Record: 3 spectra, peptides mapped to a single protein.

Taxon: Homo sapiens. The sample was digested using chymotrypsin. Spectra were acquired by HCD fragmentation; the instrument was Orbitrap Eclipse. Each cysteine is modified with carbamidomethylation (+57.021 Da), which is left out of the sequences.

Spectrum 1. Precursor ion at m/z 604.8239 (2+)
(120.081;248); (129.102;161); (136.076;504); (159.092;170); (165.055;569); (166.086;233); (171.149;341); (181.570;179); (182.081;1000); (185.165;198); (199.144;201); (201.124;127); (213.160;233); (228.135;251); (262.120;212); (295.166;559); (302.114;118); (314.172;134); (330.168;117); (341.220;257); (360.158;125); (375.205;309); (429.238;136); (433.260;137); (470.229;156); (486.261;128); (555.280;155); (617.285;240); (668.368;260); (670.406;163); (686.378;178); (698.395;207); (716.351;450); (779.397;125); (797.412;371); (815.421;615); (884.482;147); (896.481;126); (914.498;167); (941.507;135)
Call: VVDATSLEVLY
How sure: 99%
Peak labels: 136.076 = Y immonium, 171.149 = a2, 182.081 = y1, 185.165 = internal-VL-CO, 199.144 = b2, 201.124 = internal-SL, 213.160 = internal-VL, 295.166 = y2, 314.172 = b3, 330.168 = internal-SLE, 429.238 = internal-SLEV, 486.261 = b5, 555.280 = b6-H2O, 668.368 = b7-H2O, 686.378 = b7, 797.412 = b8-H2O, 815.421 = b8, 896.481 = b9-H2O, 914.498 = b9

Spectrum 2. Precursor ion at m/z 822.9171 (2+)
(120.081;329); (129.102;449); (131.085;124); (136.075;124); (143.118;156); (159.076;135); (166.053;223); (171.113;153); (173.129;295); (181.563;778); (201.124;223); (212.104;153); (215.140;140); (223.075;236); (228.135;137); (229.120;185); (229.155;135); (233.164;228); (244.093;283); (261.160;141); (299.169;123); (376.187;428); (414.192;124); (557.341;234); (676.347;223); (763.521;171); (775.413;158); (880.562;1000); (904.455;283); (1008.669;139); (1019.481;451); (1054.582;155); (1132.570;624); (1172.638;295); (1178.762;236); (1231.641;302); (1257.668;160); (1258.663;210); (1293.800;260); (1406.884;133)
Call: GLNEVLDEVCLDRL
How sure: 99%
Peak labels: 143.118 = a2, 171.113 = b2, 414.192 = b4, 676.347 = y5, 775.413 = y6, 904.455 = y7, 1019.481 = y8, 1132.570 = y9, 1231.641 = y10

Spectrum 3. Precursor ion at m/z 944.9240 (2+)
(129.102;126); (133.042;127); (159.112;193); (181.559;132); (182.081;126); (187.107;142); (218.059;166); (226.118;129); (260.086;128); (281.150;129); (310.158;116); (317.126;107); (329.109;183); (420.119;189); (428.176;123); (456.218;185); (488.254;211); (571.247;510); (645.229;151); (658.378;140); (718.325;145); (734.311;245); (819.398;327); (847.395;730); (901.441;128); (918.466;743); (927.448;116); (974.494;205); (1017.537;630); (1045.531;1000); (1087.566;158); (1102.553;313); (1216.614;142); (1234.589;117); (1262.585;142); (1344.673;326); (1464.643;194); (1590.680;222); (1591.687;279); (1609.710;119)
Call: RPSDDYLVVGCSDGSVY
How sure: 99%
Peak labels: 133.042 = C(cam) immonium, 159.112 = internal-SV-CO, 182.081 = y1, 187.107 = internal-SV, 218.059 = internal-GC, 260.086 = internal-SDG, 281.150 = y2, 317.126 = internal-VGC, 420.119 = internal-GCSD, 456.218 = b4, 571.247 = b5, 734.311 = b6, 819.398 = a7, 847.395 = b7, 1017.537 = a9, 1045.531 = b9, 1102.553 = b10, 1234.589 = a11, 1262.585 = b11, 1464.643 = b13, 1590.680 = b15-H2O, 1591.687 = b15-H2O M+1

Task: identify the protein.
WD repeat-containing protein 7 (WDR7, Q9Y4E6).

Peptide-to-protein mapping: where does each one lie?
VVDATSLEVLY (140-150), RPSDDYLVVGCSDGSVY (569-585), GLNEVLDEVCLDRL (811-824).

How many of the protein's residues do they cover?
Of the 1490 residues in the protein, the peptides cover 42, or 3%.